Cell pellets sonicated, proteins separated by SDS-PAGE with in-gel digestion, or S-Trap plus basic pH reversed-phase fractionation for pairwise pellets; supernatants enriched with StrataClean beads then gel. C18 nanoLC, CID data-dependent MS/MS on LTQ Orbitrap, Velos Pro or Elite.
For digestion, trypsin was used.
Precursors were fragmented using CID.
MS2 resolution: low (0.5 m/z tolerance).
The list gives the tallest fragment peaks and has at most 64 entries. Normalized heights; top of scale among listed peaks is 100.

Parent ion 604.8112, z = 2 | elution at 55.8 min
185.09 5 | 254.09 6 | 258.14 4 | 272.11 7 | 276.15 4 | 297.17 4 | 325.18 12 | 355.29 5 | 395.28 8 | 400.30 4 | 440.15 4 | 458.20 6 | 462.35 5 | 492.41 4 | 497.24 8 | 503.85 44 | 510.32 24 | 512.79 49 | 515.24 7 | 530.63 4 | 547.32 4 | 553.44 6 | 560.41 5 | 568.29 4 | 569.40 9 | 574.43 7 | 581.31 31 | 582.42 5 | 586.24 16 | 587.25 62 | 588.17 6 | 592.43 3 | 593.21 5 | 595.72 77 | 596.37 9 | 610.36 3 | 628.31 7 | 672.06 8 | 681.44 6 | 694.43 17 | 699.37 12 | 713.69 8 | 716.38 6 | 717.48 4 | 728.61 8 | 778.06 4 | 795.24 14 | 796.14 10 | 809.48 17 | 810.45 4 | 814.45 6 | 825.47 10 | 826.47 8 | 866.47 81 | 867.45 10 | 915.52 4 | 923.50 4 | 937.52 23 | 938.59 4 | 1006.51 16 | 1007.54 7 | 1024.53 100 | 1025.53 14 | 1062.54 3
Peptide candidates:
* ALSAGDLADTFK - 99%
Mods: none | Precursor mass error: -0.5 ppm | Intensity explained: 71% | Bonds covered: 11 of 11 | Organism: Butyrivibrio fibrisolvens
Ions assigned: b2 at 185.09, b3 at 272.11, y2-18 at 276.15, b4-18 at 325.18, y3 at 395.28, b5 at 400.30, b6-18 at 497.24, y10-18^2 at 503.85, y4 at 510.32, y10^2 at 512.79, b6 at 515.24, y11^2 at 569.40, y5 at 581.31, y5 isotope at 582.42, precursor-18^2 at 595.72, b7-18 at 610.36, b7 at 628.31, b8-18 at 681.44, y6 at 694.43, b8 at 699.37, y7 at 809.48, y7 isotope at 810.45, b9 at 814.45, y8 at 866.47, y8 isotope at 867.45, b10 at 915.52, y9 at 937.52, y9 isotope at 938.59, y10-18 at 1006.51, y10 at 1024.53, y10 isotope at 1025.53, b11 at 1062.54